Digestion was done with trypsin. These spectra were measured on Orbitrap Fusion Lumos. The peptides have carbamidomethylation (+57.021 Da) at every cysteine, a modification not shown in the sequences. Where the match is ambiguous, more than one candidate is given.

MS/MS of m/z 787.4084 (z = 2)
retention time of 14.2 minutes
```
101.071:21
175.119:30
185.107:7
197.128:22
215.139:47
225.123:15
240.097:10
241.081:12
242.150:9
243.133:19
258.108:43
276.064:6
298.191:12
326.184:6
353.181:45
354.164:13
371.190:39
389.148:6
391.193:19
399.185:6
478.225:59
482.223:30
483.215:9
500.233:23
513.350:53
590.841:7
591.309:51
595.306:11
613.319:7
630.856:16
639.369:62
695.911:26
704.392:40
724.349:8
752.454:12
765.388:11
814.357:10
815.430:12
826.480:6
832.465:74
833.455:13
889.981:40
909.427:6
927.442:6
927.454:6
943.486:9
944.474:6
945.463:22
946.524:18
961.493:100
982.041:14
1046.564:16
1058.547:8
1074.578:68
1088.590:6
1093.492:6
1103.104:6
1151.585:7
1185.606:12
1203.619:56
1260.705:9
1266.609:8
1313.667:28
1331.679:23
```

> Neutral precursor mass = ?
That works out to 1572.802 Da: (m/z − 1.00728) × 2.

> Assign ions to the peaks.
y1 +R = 175.12; y3 +SE = 391.19; y4 +S = 478.23; y5 +L = 591.31; y6 +L = 704.39; y8 +EQ = 961.49; y9 +L = 1074.58; y10 +E = 1203.62; y11 +Q = 1331.68; b2 +EI = 243.13; b3 +Q = 371.19; b4 +E = 500.23; b5 +L = 613.32; y7-17 = 815.43; y8-18 = 943.49; y8-17 = 944.47; y10-18 = 1185.61; y11-18 = 1313.67; b2-18 = 225.12; b3-18 = 353.18; b3-17 = 354.16; b4-18 = 482.22; b5-18 = 595.31; b6-18 = 724.35; a2 = 215.14; int. QE-18 = 240.10; int. IQ = 242.15; int. QE = 258.11; Imm-Q = 101.07

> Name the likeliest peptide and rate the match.
EIQELEQLLSSER
Confidence: very high

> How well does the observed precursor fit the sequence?
The m/z calculates to 787.4070, so the error is +1.7 ppm.

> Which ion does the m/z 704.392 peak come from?
The peak at m/z 704.392 belongs to y6, i.e. the last 6 residues (LLSSER), charge 1+.

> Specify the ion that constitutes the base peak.
It is y8 at m/z 961.493: the last 8 residues (EQLLSSER), charge 1+.